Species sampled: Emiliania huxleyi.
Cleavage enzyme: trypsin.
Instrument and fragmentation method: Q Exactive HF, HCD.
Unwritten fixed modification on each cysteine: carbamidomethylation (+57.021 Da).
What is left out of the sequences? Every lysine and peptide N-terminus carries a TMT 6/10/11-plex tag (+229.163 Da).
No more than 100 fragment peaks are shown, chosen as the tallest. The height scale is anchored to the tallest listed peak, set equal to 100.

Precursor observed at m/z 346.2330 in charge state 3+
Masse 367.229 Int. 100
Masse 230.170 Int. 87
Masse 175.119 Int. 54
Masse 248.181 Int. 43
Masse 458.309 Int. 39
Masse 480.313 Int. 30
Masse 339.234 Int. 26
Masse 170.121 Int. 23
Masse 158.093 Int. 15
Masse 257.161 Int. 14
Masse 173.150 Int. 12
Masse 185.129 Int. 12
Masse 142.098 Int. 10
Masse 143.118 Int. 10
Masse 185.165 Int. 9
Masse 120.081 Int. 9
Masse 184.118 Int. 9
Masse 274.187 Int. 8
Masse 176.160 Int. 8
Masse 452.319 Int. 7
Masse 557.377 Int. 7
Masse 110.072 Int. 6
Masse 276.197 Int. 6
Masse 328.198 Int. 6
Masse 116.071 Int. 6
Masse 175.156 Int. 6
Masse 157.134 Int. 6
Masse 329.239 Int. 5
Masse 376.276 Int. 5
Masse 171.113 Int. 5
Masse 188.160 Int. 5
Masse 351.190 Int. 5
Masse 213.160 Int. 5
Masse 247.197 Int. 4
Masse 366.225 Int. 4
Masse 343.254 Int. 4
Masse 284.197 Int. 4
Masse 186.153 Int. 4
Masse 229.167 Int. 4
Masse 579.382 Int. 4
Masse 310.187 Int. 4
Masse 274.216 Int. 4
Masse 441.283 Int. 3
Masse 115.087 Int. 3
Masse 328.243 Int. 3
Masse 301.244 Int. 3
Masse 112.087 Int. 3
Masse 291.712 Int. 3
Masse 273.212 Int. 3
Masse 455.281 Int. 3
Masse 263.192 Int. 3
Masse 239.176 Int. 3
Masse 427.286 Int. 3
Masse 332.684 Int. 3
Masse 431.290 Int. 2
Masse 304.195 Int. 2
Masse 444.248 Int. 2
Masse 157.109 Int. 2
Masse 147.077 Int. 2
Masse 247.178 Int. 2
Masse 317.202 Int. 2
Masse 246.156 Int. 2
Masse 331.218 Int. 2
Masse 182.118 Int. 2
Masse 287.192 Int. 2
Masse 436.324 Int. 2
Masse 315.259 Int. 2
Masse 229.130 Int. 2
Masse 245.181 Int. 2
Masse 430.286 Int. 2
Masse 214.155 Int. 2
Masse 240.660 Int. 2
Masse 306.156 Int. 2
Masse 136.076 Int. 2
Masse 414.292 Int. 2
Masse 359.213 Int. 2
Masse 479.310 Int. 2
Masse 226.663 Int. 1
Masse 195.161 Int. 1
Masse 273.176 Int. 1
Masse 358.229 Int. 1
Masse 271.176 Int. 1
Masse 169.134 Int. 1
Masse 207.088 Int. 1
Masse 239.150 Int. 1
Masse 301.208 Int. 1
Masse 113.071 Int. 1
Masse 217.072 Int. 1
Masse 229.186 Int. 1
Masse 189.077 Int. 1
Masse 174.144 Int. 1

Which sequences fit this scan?
HLVLAVR
ID confidence: strong, 85%
Competing matches: something else, very weak, 15%

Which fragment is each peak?
110.072 is immonium H, 112.087 is immonium R-NH3, 143.118 is int. AV-CO, 157.109 is y1-H2O, 157.134 is int. LA-CO, 158.093 is y1-NH3, 171.113 is int. AV, 175.119 is y1, 184.118 is b1^2+, 185.129 is int. LA, 185.165 is int. LV-CO, 213.160 is int. LV, 230.170 is whole tag, 240.660 is b2^2+, 257.161 is y2-NH3, 274.187 is y2, 284.197 is int. VLA, 328.198 is y3-NH3, 339.234 is a1, 367.229 is b1, 441.283 is y4-NH3, 452.319 is a2, 458.309 is y4, 480.313 is b2, 557.377 is y5, 579.382 is b3

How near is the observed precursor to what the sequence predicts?
Expected m/z 346.2325; deviation +1.5 ppm.